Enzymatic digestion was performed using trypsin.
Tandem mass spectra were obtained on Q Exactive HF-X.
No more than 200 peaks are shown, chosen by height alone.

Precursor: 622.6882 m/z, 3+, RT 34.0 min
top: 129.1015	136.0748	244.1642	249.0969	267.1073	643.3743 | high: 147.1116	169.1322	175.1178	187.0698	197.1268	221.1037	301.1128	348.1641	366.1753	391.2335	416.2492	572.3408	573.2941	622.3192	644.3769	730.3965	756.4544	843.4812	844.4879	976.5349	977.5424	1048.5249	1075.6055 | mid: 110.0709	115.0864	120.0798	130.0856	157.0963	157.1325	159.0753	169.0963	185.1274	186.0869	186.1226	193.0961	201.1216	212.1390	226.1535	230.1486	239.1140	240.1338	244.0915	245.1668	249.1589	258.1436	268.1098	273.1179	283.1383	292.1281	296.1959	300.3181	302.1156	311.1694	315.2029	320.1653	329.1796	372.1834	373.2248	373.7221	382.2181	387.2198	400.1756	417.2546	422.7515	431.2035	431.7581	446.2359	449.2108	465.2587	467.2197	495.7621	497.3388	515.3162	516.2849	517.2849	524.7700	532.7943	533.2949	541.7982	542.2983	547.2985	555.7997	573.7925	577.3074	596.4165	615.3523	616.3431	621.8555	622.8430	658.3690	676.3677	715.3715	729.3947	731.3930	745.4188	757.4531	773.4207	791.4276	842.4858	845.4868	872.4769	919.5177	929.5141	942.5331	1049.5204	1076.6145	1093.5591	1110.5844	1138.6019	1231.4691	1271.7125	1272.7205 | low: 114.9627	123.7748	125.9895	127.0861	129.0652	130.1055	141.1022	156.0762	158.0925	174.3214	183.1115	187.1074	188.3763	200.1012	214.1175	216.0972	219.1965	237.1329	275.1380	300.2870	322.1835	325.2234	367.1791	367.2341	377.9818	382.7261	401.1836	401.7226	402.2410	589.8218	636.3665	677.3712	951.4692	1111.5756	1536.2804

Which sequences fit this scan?
EHVTKPVVGYIAGVTAPK - 99%

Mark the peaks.
110.07 -> imm H, 129.07 -> int. AG, 129.10 -> y1-H2O, 130.09 -> y1-NH3, 130.11 -> y1-H2O 13C, 136.07 -> imm Y, 141.10 -> int. AP-CO, 147.11 -> y1, 157.10 -> int. VG, 157.13 -> int. IA-CO, 169.10 -> int. AP, 169.13 -> int. PV-CO, 183.11 -> int. VT-H2O, 185.13 -> int. IA, 197.13 -> int. PV, 201.12 -> int. VT, 212.14 -> int. TK-H2O, 226.15 -> y2-H2O, 230.15 -> int. TK, 237.13 -> int. HV, 239.11 -> a2, 240.13 -> int. GVT-H2O, 244.16 -> y2, 245.17 -> y2 13C, 249.10 -> b2-H2O, 249.16 -> y5-H2O^2+, 258.14 -> int. GVT, 267.11 -> b2, 268.11 -> b2 13C, 296.20 -> int. PVV, 315.20 -> y3, 325.22 -> int. KPV, 329.18 -> int. AGVT, 348.16 -> b3-H2O, 366.18 -> b3, 367.18 -> b3 13C, 387.22 -> b7-H2O^2+, 416.25 -> y4, 417.25 -> y4 13C, 449.21 -> b4-H2O, 465.26 -> b9-H2O^2+, 467.22 -> b4, 515.32 -> y5, 555.80 -> b10^2+, 572.34 -> y6, 577.31 -> b5-H2O, 636.37 -> y13^2+, 643.37 -> y7, 644.38 -> y7 13C, 676.37 -> b13^2+, 756.45 -> y8, 757.45 -> y8 13C, 773.42 -> b7-H2O, 791.43 -> b7, 919.52 -> y9, 929.51 -> b9-H2O, 976.53 -> y10, 977.54 -> y10 13C, 1075.61 -> y11, 1076.61 -> y11 13C, 1093.56 -> b10-NH3, 1110.58 -> b10, 1271.71 -> y13, 1272.72 -> y13 13C

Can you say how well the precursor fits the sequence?
Error in ppm: +0.9 (calculated m/z 622.6876).